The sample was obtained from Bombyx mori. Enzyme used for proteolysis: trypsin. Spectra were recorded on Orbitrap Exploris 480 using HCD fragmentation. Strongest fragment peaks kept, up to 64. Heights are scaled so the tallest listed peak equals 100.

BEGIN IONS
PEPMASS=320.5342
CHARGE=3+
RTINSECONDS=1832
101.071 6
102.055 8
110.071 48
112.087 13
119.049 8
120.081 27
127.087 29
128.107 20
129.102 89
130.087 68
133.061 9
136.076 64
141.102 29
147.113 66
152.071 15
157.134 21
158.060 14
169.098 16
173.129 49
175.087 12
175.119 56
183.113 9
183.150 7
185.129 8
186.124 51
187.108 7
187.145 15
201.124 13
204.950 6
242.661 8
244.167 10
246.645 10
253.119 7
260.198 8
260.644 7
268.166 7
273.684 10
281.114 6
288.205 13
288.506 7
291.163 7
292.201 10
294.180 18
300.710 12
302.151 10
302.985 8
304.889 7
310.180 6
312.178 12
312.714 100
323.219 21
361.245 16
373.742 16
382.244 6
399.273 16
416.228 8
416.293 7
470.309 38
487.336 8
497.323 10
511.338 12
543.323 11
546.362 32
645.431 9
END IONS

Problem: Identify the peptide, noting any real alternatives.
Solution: NVTVK[+57.0215]TIK
Reliability: 90%

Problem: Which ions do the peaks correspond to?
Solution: 129.10 (y1-H2O+), 130.09 (y1-NH3+), 147.11 (y1+), 186.12 (a2+), 260.20 (y2+), 273.68 (y4++), 323.22 (y5++), 361.25 (y3+), 373.74 (y6++), 546.36 (y4+), 645.43 (y5+)

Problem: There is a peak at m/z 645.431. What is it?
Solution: Assignment for m/z 645.431: y5+, i.e. the last 5 residues (VKTIK), charge 1+.

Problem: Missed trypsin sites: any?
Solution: None.

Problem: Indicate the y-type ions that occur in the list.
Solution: y1, y2, y3, y4, y5 and y6.